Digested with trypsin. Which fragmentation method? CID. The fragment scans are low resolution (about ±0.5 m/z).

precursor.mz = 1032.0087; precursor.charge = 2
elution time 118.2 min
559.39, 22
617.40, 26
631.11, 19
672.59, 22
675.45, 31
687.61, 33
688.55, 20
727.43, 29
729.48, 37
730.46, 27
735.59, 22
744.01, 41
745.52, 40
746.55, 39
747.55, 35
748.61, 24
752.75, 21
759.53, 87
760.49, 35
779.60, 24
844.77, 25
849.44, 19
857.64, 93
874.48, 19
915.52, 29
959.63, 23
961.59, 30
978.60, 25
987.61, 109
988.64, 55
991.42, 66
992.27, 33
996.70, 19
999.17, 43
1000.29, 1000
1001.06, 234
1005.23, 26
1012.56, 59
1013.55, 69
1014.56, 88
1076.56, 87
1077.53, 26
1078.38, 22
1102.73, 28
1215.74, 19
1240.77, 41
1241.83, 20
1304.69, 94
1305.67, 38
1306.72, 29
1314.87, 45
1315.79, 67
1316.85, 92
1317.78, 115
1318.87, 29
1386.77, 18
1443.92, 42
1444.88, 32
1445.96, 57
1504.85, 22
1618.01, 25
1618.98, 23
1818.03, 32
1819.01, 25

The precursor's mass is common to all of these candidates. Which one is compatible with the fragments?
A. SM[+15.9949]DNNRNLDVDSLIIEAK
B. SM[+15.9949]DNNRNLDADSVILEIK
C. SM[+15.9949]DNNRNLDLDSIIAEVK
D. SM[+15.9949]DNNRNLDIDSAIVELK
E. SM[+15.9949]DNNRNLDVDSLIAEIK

C
Matching the b and y ions to the spectrum gives 8 for A, 8 for B, 16 for C, 11 for D and 8 for E.

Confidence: 0.99
Ion assignments: 559.39 [y5+], 672.59 [y6+ +I], 759.53 [y7+ +S], 874.48 [y8+ +D], 987.61 [y9+ +L], 1102.73 [y10+ +D], 1215.74 [y11+ +L], 961.59 [b8+], 1076.56 [b9+ +D], 1304.69 [b11+ +LD], 1504.85 [b13+ +SI], 1618.01 [b14+ +I], 1818.03 [b16+ +AE], 857.64 [y15++ or y8-NH3+], 760.49 [y7+ M+1], 1077.53 [b9+ M+1], 1305.67 [b11+ M+1], 1618.98 [b14+ M+1], 1819.01 [b16+ M+1]